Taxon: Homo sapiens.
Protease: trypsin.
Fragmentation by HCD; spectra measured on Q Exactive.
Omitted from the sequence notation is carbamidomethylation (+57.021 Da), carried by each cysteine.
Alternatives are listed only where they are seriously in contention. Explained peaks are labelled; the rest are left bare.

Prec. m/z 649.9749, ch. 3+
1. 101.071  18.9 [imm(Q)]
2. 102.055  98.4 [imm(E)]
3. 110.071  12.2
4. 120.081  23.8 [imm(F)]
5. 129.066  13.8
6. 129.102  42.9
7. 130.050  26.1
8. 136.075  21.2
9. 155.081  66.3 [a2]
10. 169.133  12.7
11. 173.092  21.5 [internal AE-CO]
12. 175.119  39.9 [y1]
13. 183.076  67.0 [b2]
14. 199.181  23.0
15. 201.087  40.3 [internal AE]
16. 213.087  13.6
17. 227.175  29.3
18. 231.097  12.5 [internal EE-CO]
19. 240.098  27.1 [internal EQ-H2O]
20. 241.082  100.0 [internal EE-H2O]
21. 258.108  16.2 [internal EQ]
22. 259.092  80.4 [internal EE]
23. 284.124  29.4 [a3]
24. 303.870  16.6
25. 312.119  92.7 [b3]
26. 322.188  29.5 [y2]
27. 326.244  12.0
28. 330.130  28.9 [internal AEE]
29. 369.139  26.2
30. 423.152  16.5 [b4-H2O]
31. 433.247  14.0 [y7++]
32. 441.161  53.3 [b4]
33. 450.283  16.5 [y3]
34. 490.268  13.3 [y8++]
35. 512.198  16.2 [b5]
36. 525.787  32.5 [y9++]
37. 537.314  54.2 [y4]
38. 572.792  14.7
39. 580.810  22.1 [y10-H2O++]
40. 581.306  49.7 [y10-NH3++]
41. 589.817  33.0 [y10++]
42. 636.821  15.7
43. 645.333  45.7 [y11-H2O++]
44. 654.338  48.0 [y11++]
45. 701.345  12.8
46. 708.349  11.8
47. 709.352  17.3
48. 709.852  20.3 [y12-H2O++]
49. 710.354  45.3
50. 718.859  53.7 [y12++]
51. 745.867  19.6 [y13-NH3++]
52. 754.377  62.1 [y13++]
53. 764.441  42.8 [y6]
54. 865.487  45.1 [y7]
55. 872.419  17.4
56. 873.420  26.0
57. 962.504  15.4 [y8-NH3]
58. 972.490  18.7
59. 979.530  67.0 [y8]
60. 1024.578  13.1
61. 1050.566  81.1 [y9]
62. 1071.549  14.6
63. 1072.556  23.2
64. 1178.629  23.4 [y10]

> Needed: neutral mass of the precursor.
Taking the proton mass 1.00728 off the m/z and then multiplying by 3 gives 1946.903 Da.

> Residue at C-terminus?
Residue: arginine (R).

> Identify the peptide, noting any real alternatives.
#1 (pyro)-QAEEAEEQANTNLSKFR - 0.99